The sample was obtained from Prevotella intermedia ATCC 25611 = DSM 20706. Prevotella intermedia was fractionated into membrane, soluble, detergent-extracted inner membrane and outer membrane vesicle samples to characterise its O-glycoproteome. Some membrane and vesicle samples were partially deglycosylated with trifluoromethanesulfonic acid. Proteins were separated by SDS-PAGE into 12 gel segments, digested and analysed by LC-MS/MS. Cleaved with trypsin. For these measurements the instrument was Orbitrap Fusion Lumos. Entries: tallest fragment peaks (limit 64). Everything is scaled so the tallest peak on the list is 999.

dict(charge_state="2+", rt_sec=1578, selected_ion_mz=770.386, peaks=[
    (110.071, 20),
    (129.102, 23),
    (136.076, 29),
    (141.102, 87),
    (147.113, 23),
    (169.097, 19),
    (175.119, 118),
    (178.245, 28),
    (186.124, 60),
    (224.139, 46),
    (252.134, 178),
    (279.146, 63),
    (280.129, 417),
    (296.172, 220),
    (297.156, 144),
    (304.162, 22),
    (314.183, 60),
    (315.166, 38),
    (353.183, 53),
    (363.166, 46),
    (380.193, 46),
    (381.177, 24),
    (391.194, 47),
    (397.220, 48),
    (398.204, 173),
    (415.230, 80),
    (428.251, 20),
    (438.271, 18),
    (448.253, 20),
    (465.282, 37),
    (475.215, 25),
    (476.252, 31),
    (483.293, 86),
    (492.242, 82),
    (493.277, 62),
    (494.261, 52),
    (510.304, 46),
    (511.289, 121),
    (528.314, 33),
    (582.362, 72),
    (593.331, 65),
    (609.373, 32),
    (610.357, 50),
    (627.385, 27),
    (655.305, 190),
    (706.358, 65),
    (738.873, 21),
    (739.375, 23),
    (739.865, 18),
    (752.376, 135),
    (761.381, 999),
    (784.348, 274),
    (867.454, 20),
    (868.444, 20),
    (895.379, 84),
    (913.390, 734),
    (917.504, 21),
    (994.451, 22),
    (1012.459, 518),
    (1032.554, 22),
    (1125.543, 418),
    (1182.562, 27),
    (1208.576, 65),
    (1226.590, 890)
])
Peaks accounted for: 136.076 immonium Y; 175.119 y1; 296.172 b2-H2O; 297.156 b2-NH3; 304.162 y2; 314.183 b2; 391.194 y3; 397.220 b3-H2O; 398.204 b3-NH3; 415.230 b3; 475.215 y4-NH3; 492.242 y4; 510.304 b4-H2O; 511.289 b4-NH3; 528.314 b4; 609.373 b5-H2O; 610.357 b5-NH3; 627.385 b5; 655.305 y5; 706.358 y11++; 761.381 precursor-H2O++; 784.348 y6; 867.454 b7-H2O; 868.444 b7-NH3; 895.379 y7-H2O; 913.390 y7; 994.451 y8-H2O; 1012.459 y8; 1125.543 y9; 1208.576 y10-H2O; 1226.590 y10
Suggested sequence: QK(+57.02)TLVEEYTSER
Reliability: 90%
Could also be: none found
Elemental formula: C65H106N18O25 | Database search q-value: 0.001